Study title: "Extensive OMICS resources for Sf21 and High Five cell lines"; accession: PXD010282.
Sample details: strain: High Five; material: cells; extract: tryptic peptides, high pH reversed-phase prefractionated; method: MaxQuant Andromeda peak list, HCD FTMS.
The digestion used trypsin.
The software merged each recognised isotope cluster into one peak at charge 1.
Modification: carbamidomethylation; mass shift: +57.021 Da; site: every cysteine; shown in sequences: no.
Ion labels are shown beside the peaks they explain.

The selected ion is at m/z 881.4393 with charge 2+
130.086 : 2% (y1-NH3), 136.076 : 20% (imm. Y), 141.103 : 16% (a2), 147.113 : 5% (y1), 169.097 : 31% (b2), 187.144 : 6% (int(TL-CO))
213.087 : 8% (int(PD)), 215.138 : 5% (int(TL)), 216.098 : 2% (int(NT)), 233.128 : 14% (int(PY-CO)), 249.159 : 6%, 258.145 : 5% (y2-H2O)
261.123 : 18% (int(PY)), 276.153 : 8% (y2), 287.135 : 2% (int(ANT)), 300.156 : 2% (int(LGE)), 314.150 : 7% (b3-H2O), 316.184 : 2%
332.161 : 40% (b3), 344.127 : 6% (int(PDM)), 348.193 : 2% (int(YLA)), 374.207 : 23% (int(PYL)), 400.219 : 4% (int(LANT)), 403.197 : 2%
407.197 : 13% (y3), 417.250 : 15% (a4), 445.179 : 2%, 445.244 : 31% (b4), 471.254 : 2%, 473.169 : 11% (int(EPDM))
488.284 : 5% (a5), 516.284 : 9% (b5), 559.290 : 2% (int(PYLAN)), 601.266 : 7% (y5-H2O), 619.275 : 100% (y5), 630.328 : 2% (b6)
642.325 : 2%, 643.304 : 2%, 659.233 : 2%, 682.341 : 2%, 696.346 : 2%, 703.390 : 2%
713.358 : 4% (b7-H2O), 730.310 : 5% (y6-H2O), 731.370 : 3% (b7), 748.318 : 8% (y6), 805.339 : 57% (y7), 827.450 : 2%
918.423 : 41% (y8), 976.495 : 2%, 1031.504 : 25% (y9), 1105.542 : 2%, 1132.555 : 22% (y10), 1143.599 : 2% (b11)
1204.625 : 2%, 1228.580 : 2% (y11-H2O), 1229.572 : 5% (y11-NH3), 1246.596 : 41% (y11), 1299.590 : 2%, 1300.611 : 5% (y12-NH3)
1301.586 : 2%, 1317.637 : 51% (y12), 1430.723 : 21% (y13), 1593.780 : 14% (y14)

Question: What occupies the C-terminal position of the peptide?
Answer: Lysine [K].

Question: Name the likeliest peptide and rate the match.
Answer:
1. APYLANTLLGEPDMEK | confident, 99%